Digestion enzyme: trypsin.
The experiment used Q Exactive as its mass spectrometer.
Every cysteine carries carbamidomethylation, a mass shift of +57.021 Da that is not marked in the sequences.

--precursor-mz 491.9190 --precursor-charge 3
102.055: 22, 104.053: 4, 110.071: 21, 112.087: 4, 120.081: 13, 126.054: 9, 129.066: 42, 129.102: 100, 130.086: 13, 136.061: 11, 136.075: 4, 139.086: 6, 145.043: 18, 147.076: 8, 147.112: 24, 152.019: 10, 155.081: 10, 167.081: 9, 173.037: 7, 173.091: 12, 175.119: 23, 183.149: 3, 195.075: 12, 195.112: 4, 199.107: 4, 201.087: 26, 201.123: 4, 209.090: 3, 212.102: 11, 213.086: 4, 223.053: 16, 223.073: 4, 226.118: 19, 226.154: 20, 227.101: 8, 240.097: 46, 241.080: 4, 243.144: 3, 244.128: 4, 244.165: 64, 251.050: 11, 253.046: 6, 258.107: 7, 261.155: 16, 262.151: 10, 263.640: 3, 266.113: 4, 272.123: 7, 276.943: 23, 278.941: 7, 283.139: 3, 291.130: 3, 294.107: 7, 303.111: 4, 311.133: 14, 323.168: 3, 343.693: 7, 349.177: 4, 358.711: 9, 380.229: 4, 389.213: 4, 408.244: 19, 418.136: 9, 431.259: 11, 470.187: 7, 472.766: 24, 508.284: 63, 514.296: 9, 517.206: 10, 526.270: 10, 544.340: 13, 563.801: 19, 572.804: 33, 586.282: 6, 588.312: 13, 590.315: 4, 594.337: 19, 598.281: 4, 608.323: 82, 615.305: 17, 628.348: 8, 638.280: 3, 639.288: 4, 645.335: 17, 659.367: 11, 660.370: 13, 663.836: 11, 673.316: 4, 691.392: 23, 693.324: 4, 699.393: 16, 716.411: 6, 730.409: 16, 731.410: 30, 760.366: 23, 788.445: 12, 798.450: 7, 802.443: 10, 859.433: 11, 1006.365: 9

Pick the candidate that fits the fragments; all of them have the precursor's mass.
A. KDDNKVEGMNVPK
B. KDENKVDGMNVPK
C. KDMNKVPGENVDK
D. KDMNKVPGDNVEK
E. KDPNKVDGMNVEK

Selected: B, KDENKVDGMNVPK.

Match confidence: very high
Identified fragments: {"129.102": "y1-H2O", "244.165": "y2", "147.112": "y1", "760.366": "y7", "102.055": "E immonium", "226.154": "y2-H2O", "226.118": "b2-H2O", "645.335": "y6", "615.305": "b5", "130.086": "y1-NH3", "588.312": "y5", "859.433": "y8", "227.101": "b2-NH3", "470.187": "b4-NH3", "349.177": "b6-NH3 2+", "598.281": "b5-NH3", "673.316": "y12 2+", "104.053": "M immonium", "244.128": "b2", "323.168": "y6 2+"}